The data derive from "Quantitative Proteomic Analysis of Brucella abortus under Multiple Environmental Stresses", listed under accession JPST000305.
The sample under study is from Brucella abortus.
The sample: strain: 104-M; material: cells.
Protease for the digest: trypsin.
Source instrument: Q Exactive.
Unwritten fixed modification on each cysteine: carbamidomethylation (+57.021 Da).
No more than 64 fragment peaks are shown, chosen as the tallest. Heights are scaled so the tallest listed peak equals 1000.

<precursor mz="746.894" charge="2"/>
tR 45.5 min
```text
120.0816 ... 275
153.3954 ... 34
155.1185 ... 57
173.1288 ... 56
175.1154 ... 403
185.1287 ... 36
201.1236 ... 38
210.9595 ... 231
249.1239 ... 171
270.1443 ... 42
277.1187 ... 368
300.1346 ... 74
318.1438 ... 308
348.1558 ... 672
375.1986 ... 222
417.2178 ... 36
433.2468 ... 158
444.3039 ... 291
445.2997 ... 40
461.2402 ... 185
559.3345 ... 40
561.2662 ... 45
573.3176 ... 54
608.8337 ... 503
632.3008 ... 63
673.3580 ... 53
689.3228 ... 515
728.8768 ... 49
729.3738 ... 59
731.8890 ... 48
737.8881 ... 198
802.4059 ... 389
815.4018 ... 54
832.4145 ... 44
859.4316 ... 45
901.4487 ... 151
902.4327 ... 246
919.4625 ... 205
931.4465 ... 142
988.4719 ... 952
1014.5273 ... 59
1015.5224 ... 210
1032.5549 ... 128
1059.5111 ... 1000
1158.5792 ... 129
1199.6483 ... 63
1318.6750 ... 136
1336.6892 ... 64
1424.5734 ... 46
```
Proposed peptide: FEALLSGSEDLRR (99%)
Calculated monoisotopic mass: 1491.7682 Da
Matched intensity: 46%
Bond coverage: 8 of 12
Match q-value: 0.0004
Neutral mass: 1491.773 Da
Order not fixed by the main ion series: S6-E9, L11-R12
Peak assignments:
m/z 348.1558: b3
m/z 608.8337: y11^2+
m/z 277.1187: b2
m/z 444.3039: y3
m/z 120.0816: imm(F)
m/z 902.4327: y8-NH3
m/z 1015.5224: y9-NH3
m/z 919.4625: y8
m/z 737.8881: p-H2O^2+
m/z 461.2402: b4
m/z 249.1239: a2
m/z 433.2468: a4
m/z 901.4487: y8-H2O
m/z 1318.6750: b12
m/z 1032.5549: y9
m/z 1199.6483: y11-NH3
m/z 1014.5273: y9-H2O
m/z 173.1288: int LS-CO
m/z 815.4018: y7-NH3
m/z 573.3176: y10^2+
m/z 673.3580: y12^2+
m/z 559.3345: y4
m/z 201.1236: int LS
m/z 185.1287: int AL